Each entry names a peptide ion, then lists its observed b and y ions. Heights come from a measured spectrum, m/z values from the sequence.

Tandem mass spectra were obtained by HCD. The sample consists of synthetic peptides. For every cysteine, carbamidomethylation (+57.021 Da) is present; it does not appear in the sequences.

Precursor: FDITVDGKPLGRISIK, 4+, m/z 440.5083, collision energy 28
[147.113, 10] "y_1"
[260.197, 2] "y_2"
[263.103, 38] "b_2"
[295.196, 3] "y_8^3+"
[337.221, 1] "y_6^2+"
[356.901, 12] "y_10^3+"
[376.187, 2] "b_3"
[395.243, 3] "y_11^3+"
[428.266, 14] "y_12^3+"
[442.290, 47] "y_8^2+"
[461.949, 52] "y_13^3+"
[477.234, 2] "b_4"
[499.643, 40] "y_14^3+"
[506.337, 2] "y_9^2+"
[534.848, 24] "y_10^2+"
[537.986, 37] "y_15^3+"
[592.362, 64] "y_11^2+"
[641.896, 59] "y_12^2+"
[673.436, 4] "y_6"
[692.420, 100] "y_13^2+"
[786.520, 2] "y_7"
[883.572, 24] "y_8"

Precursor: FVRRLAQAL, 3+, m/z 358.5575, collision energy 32
[132.102, 39] "y_1"
[203.139, 5] "y_2"
[247.144, 3] "b_2"
[280.177, 20] "b_4^2+"
[336.719, 7] "b_5^2+"
[372.237, 43] "b_6^2+"
[403.245, 1] "b_3"
[414.264, 7] "y_7^2+"
[436.267, 100] "b_7^2+"
[471.785, 9] "b_8^2+"
[559.346, 1] "b_4"
[743.468, 8] "b_6"
[827.521, 1] "y_7"
[871.526, 7] "b_7"

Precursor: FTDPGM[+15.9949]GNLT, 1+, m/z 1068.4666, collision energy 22
[364.150, 1] "b_3"
[461.203, 1] "b_4"
[518.225, 1] "b_5"
[551.249, 3] "y_5"
[608.271, 2] "y_6"
[665.260, 15] "b_6"
[705.324, 100] "y_7"
[722.281, 6] "b_7"
[820.351, 25] "y_8"
[836.324, 16] "b_8"
[921.398, 5] "y_9"
[949.408, 52] "b_9"

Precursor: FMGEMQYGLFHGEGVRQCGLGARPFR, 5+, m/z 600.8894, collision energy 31
[175.119, 5] "y_1"
[279.116, 16] "b_2"
[336.138, 8] "b_3"
[419.240, 2] "y_3"
[465.180, 2] "b_4"
[491.933, 8] "y_13^3+"
[553.955, 21] "y_15^3+"
[599.641, 34] "y_16^3+"
[648.664, 41] "y_17^3+"
[686.359, 17] "y_18^3+"
[705.366, 100] "y_19^3+"
[737.396, 3] "y_13^2+"
[759.720, 98] "y_20^3+"
[802.406, 28] "y_21^3+"
[830.428, 4] "y_15^2+"
[846.086, 9] "y_22^3+"
[898.958, 3] "y_16^2+"
[908.108, 3] "y_24^3+"
[972.492, 1] "y_17^2+"